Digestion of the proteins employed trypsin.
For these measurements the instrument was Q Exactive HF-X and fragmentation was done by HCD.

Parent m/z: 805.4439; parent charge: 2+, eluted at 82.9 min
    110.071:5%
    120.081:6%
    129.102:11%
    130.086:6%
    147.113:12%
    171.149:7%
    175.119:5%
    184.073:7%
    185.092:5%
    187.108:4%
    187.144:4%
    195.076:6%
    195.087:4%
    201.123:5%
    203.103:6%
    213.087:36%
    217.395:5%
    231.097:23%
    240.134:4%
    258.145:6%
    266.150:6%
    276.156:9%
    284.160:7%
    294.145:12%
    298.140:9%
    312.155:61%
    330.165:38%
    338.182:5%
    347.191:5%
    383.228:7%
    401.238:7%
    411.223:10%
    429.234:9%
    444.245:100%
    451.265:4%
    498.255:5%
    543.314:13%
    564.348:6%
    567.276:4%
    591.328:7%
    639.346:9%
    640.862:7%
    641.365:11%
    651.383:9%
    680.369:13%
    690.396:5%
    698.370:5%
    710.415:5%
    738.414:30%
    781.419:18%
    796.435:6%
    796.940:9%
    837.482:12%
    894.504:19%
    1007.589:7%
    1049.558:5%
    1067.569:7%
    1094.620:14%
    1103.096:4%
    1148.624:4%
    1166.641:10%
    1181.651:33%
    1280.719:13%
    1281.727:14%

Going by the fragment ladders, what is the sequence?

Precursor m/z 805.4439 at 2+ works out to 1608.873 Da neutral mass.

y-ion series, C-terminus onward, starting at 19.018 (water plus a proton):
y1 147.113: +128.095 = K
y2 276.156: +129.043 = E
y3 347.191: +71.035 = A
y4 444.245: +97.054 = P
y5 543.314: +99.069 = V
y6 680.369: +137.055 = H
y7 781.419: +101.050 = T
y8 894.504: +113.085 = L/I
y9 1007.589: +113.085 = L/I
y10 1094.620: +87.031 = S
y11 1181.651: +87.031 = S
y12 1280.719: +99.068 = V
Last y -> MH+ (whole peptide): 329.16 = an unread stretch

b ions, from the N-terminus, starting at a proton (1.007):
b2 231.097: +230.090 = a gap, perhaps E + T, or M + V
b3 330.165: +99.068 = V
b4 429.234: +99.069 = V
b? 1067.569: +638.335 = an unread stretch
b? 1166.641: +99.072 = V

Result: (230.090 Da)VVSSLLTHVPAEK, incomplete where a mass is shown. Leu and Ile weigh the same, so both are written L.

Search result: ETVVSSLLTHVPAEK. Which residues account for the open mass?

230.090: ET, 230.090 by calculation
Its calculated mass is 1608.872 Da, and the precursor gives 1608.873.

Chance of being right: 99%
Fragment ions: 110.071 -> immonium H, 129.102 -> y1-H2O+, 130.086 -> y1-NH3+, 147.113 -> y1+, 187.108 -> int. VS, 201.123 -> int. TV, 203.103 -> a2+, 213.087 -> b2-H2O+, 231.097 -> b2+, 258.145 -> y2-H2O+, 276.156 -> y2+, 298.140 -> int. PAE, 312.155 -> b3-H2O+, 330.165 -> b3+, 338.182 -> int. THV, 347.191 -> y3+, 401.238 -> a4+, 411.223 -> b4-H2O+, 429.234 -> b4+, 444.245 -> y4+, 451.265 -> int. LTHV, 498.255 -> b5-H2O+, 543.314 -> y5+, 591.328 -> y11++, 640.862 -> y12++, 641.365 -> y12++ M+1, 680.369 -> y6+, 690.396 -> y13++, 698.370 -> b7-H2O+, 781.419 -> y7+, 796.435 -> precursor-H2O++, 796.940 -> precursor-H2O++ M+1, 894.504 -> y8+, 1007.589 -> y9+, 1049.558 -> b10-H2O+, 1067.569 -> b10+, 1094.620 -> y10+, 1148.624 -> b11-H2O+, 1166.641 -> b11+, 1181.651 -> y11+, 1280.719 -> y12+, 1281.727 -> y12+ M+1